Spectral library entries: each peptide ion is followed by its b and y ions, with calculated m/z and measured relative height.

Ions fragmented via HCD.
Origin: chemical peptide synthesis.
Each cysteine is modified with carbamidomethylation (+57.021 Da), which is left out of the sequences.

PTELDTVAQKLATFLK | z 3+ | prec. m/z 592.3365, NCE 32
(147.113) 999 <y1> | (199.108) 168 <b2> | (260.197) 184 <y2> | (328.150) 138 <b3>
(407.265) 84 <y3> | (510.316) 105 <y9^2> | (556.261) 238 <b5> | (579.350) 197 <y5>
(610.374) 191 <y11^2> | (657.309) 350 <b6> | (667.888) 197 <y12^2> | (692.434) 366 <y6>
(724.430) 326 <y13^2> | (756.377) 93 <b7> | (788.951) 428 <y14^2> | (820.529) 256 <y7>
(839.475) 564 <y15^2> | (948.588) 111 <y8> | (1019.625) 250 <y9>

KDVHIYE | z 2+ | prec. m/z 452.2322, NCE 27
(148.060) 324 <y1> | (240.632) 33 <b4^2> | (244.129) 29 <b2> | (297.174) 149 <b5^2>
(311.124) 999 <y2> | (343.198) 57 <b3> | (378.706) 251 <b6^2> | (424.208) 49 <y3>
(480.257) 535 <b4> | (561.267) 74 <y4> | (593.341) 872 <b5> | (660.335) 39 <y5>
(756.404) 111 <b6> | (775.362) 137 <y6>

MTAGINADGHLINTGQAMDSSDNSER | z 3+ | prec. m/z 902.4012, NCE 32
(175.119) 220 <y1> | (233.095) 298 <b2> | (361.154) 353 <b4> | (391.194) 81 <y3>
(474.238) 61 <b5> | (505.237) 617 <y4> | (620.249) 99 <y11^2> | (620.263) 99 <y5>
(707.295) 259 <y6> | (794.328) 999 <y7> | (909.354) 868 <y8> | (937.919) 52 <y17^2>
(966.429) 93 <y18^2> | (968.425) 130 <b10> | (1040.395) 855 <y9> | (1081.510) 163 <b11>
(1111.432) 710 <y10> | (1116.483) 166 <y21^2> | (1194.594) 125 <b12> | (1201.521) 126 <b24^2>
(1201.536) 126 <y23^2> | (1237.054) 142 <y24^2> | (1239.491) 114 <y11> | (1296.512) 417 <y12>
(1308.636) 57 <b13> | (1397.560) 182 <y13> | (1511.603) 394 <y14> | (1624.687) 196 <y15>
(1737.771) 155 <y16>